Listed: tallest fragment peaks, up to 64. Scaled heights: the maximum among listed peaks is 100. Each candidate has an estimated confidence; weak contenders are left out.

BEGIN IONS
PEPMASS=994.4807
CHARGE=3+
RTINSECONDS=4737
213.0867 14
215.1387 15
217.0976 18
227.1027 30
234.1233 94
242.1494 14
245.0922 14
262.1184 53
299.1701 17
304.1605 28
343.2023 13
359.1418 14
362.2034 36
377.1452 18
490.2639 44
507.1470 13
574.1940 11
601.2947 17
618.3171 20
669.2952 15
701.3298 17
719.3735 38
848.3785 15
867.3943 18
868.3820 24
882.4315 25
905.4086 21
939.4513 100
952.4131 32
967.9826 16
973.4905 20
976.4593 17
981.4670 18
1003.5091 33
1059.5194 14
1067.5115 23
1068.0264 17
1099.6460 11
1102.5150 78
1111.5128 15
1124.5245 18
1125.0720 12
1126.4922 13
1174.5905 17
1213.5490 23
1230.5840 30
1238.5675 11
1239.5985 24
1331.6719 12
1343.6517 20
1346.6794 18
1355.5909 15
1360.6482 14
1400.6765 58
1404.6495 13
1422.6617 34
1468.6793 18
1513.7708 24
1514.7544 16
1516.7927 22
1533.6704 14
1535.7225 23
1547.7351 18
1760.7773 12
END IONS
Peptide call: none found

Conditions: Sample organism: Dreissena polymorpha. Protease used: trypsin. Instrument for these spectra: Q Exactive HF.